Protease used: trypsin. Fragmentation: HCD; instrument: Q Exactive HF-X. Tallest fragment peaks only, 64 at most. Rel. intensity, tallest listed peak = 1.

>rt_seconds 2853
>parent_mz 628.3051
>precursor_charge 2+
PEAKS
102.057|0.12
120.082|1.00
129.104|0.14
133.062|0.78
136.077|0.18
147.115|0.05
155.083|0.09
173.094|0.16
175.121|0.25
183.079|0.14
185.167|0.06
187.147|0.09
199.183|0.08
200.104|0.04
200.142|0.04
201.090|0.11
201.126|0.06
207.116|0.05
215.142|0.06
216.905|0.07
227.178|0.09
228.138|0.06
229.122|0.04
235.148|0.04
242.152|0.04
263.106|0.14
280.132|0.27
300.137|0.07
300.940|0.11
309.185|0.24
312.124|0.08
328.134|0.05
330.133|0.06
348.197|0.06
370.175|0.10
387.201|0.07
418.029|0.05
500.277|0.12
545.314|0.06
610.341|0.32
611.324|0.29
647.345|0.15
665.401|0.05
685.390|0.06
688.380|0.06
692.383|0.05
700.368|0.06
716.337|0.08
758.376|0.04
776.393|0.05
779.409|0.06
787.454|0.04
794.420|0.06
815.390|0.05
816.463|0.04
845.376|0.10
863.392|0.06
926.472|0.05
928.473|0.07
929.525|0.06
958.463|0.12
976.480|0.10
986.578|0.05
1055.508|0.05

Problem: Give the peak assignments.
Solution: 133.062 is y1, 280.132 is y2, 779.409 is y6, 926.472 is y7, 1055.508 is y8, 201.090 is b2, 330.133 is b3, 863.392 is b7, 976.480 is b8, 263.106 is y2-NH3, 183.079 is b2-H2O, 312.124 is b3-H2O, 716.337 is b6-H2O, 845.376 is b7-H2O, 958.463 is b8-H2O, 102.057 is a1, 173.094 is a2, 500.277 is internal KEEL, 120.082 is imm F

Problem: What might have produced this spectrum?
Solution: EAEFKEELFN
Conf.: firm, 99%

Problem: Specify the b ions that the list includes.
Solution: b2, b3, b7 and b8.

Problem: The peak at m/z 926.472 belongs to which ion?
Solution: The annotation at m/z 926.472 is y7, which stands for the last 7 residues (FKEELFN), charge 1+.

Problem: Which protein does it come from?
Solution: Large ribosomal subunit protein uL29 (rpmC, A0AB35FZN4, Leuconostoc gelidum), residues 19 to 28.

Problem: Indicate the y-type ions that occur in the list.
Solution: y1, y2, y6, y7 and y8.